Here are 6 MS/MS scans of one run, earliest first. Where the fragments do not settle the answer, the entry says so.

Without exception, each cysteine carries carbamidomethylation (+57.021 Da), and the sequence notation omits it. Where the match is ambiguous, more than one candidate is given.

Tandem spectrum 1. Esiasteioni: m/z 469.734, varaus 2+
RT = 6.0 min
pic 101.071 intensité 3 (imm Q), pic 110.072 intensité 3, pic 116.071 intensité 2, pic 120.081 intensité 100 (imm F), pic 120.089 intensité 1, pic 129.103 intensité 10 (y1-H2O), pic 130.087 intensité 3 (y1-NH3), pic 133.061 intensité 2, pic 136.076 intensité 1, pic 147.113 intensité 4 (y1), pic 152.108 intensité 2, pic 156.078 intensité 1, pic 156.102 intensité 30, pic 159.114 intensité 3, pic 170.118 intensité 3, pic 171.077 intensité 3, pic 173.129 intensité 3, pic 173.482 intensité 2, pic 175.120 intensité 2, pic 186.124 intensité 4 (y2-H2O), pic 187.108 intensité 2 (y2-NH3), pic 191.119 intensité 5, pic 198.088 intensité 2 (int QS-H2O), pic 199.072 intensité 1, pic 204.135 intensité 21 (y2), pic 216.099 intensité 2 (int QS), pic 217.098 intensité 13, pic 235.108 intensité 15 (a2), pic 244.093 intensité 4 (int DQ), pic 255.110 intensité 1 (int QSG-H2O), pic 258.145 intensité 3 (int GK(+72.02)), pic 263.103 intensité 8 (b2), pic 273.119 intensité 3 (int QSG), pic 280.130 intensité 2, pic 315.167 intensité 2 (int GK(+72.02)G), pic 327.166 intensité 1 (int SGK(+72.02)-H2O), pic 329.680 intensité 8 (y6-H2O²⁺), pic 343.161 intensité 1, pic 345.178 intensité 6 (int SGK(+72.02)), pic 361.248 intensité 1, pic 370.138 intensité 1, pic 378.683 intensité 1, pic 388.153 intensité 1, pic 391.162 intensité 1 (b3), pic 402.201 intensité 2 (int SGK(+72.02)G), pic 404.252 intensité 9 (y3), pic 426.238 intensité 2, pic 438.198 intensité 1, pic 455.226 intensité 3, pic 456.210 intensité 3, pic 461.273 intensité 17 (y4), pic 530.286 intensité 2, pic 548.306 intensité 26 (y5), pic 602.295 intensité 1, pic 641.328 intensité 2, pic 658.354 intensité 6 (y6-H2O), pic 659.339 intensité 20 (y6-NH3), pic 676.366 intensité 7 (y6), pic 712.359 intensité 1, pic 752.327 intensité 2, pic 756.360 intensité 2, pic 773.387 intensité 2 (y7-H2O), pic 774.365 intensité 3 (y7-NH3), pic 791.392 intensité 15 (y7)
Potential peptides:
1) FDQSGK(+72.02)GK - strong
Share of listed intensity explained: 75%; From protein: Tubulin polymerization-promoting protein (Tppp, Q7TQD2)

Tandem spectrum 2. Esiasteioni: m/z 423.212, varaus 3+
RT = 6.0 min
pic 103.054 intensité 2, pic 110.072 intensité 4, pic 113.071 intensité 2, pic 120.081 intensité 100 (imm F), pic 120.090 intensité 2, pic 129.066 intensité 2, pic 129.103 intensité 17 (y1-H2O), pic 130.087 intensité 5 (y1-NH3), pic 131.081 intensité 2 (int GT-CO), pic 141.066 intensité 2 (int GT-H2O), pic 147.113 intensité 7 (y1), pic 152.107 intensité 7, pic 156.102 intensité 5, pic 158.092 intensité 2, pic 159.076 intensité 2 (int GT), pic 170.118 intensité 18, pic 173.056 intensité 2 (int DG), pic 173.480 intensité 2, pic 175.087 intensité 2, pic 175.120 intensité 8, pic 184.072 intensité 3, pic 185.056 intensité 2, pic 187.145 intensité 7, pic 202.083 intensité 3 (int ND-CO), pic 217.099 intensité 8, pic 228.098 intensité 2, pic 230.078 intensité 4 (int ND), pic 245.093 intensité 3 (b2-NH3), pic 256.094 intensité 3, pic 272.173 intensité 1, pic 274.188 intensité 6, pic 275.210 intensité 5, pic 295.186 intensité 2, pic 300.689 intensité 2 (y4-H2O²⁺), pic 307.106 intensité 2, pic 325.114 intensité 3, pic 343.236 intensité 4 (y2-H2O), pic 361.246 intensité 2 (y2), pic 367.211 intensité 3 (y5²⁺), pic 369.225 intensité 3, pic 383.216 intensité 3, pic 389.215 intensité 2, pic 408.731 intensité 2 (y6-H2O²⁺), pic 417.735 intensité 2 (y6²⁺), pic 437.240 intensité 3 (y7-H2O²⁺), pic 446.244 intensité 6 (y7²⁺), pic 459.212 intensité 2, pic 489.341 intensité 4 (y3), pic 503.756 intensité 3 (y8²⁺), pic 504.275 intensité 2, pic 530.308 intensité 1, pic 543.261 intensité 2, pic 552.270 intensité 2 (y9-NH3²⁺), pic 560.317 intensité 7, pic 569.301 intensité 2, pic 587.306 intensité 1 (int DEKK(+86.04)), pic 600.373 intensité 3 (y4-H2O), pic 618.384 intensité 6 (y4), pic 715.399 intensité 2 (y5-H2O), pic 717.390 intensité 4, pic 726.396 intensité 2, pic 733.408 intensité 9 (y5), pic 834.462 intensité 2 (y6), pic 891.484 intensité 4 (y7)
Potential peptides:
1) FNDGTDEKK(+86.04)K - moderate
2) FNDGTDEK(+86.04)KK - very weak
From protein: ATP synthase F(1) complex subunit alpha, mitochondrial (Atp5f1a, Q03265)

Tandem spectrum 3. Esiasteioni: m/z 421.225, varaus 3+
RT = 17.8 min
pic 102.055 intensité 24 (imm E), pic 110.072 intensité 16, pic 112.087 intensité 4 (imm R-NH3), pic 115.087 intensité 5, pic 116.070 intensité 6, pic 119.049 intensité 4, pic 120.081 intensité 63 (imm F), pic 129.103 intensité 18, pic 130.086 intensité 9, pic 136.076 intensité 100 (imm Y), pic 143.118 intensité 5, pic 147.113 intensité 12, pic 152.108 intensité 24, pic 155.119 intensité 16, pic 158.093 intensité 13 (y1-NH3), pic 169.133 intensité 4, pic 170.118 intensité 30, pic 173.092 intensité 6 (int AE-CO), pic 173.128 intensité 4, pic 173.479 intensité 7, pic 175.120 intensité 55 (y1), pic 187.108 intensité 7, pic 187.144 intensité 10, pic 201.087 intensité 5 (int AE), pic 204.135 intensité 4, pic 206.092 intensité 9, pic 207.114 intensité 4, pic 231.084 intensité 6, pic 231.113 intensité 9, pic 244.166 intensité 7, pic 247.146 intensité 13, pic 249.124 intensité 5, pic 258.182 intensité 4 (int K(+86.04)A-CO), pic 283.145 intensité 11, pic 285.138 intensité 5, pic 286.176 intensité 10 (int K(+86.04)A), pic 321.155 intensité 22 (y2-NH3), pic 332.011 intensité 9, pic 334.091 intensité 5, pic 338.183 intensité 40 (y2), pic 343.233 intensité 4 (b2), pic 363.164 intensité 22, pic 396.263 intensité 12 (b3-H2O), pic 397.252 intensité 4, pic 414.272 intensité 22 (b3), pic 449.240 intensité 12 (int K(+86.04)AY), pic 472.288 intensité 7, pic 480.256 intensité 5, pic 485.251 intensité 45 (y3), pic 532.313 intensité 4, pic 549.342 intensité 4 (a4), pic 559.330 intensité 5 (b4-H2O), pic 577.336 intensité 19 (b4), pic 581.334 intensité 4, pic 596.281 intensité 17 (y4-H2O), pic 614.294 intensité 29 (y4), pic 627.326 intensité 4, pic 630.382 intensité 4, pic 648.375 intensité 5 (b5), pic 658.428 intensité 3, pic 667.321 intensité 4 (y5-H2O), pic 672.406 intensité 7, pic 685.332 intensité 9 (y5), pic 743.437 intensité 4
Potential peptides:
1) KK(+86.04)AYAEFYR - moderate
2) K(+86.04)KAYAEFYR - very weak
From protein: Cytochrome c oxidase subunit 6C (Cox6c, Q9CPQ1)

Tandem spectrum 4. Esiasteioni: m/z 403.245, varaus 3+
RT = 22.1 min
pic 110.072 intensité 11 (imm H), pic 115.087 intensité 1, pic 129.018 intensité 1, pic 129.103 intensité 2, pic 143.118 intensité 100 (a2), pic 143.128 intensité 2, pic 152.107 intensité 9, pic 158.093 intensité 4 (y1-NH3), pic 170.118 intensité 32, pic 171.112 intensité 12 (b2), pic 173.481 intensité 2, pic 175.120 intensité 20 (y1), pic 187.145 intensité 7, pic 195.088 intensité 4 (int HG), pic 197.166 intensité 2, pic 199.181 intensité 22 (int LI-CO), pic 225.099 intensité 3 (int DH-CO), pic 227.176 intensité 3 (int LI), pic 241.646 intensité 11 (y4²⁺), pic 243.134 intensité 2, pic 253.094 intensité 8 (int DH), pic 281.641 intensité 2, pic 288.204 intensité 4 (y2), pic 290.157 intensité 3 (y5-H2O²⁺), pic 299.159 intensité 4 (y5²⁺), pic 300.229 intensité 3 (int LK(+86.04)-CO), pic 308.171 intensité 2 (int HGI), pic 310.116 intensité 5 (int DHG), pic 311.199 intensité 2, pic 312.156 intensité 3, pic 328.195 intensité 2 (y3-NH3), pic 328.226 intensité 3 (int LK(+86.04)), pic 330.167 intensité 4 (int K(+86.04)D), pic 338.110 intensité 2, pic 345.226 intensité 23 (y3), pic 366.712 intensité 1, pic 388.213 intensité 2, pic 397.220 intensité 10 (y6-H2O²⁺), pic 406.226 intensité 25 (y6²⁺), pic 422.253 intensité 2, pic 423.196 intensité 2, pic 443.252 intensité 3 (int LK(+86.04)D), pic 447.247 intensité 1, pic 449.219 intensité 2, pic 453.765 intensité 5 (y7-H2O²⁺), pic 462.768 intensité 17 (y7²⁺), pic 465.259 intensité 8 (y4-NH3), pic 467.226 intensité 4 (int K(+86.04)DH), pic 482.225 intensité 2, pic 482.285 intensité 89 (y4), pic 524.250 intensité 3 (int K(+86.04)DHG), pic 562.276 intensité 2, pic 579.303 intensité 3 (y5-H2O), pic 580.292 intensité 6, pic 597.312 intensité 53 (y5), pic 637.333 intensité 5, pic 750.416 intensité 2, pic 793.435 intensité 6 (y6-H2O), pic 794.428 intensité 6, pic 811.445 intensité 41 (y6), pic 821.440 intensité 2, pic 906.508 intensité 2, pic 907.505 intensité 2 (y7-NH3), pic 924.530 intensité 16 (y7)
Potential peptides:
1) GLILK(+86.04)DHGIR - strong
Share of listed intensity explained: 84%; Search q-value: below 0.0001; From protein: Plectin (Plec, Q9QXS1)

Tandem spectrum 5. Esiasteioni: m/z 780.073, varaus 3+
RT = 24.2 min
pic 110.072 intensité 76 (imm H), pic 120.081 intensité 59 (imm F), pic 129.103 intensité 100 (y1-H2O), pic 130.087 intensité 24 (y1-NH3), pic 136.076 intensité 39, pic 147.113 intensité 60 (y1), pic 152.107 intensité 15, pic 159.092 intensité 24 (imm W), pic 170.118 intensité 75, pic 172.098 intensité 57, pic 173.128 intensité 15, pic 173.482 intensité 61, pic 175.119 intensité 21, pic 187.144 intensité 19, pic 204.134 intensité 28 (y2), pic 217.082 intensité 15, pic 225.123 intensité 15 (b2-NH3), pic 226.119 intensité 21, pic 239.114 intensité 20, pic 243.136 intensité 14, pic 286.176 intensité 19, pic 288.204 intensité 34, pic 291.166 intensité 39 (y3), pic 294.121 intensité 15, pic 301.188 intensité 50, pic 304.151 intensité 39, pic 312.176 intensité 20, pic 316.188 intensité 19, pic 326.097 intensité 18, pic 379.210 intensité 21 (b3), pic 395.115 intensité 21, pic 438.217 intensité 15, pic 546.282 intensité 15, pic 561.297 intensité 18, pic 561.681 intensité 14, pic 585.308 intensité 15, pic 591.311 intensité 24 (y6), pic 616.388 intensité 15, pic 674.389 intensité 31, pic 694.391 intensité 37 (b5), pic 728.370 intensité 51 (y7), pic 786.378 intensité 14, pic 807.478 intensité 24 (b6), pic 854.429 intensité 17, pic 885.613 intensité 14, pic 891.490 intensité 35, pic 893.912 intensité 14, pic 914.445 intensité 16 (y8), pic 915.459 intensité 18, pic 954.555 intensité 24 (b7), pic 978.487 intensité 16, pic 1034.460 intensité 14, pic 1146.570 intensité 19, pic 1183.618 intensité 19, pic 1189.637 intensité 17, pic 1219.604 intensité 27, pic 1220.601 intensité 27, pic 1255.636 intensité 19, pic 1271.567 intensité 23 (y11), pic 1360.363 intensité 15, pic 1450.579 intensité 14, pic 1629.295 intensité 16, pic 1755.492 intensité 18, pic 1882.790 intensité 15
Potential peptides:
1) IQHTK(+86.04)IFINNEWHNSVSGK - strong
Share of listed intensity explained: 37%; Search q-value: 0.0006; From protein: Aldehyde dehydrogenase 1A1 (Aldh1a1, P24549)

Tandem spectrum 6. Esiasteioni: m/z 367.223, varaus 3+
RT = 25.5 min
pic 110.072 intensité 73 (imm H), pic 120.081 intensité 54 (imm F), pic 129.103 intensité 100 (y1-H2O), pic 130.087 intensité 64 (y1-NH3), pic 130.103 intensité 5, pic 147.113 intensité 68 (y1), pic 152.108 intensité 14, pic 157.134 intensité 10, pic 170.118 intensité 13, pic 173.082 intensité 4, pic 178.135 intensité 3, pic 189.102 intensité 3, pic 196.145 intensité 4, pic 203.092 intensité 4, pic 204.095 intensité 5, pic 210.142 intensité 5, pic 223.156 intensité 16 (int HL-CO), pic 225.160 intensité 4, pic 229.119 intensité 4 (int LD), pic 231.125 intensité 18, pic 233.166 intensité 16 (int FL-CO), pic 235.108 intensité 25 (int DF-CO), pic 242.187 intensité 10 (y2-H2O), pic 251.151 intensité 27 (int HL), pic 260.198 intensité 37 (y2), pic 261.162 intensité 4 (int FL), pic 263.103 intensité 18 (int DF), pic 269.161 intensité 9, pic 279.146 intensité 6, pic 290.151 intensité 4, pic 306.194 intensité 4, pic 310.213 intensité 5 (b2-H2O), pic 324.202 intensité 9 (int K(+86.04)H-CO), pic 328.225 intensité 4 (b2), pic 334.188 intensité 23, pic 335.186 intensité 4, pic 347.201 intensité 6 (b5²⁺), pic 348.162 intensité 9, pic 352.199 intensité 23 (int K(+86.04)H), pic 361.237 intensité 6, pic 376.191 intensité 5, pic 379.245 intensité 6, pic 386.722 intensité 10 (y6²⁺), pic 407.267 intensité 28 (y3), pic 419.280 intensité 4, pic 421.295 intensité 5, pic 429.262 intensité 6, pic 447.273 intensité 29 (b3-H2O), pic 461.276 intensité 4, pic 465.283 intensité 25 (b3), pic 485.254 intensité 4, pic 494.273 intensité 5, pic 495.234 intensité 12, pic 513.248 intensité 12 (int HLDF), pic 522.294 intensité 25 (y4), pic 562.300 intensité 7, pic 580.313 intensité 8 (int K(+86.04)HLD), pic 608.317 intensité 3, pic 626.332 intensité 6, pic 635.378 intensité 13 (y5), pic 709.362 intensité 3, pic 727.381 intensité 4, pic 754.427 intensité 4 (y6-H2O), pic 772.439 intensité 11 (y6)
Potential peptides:
1) LK(+86.04)HLDFLK - strong
Share of listed intensity explained: 76%; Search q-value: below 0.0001; From protein: Microtubule-associated protein 1B (Map1b, P14873)

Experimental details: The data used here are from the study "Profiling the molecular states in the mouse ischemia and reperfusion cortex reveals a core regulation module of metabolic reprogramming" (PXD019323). Organism: Mus musculus. For digestion, trypsin was used. Which instrument and fragmentation? Q Exactive Plus and HCD.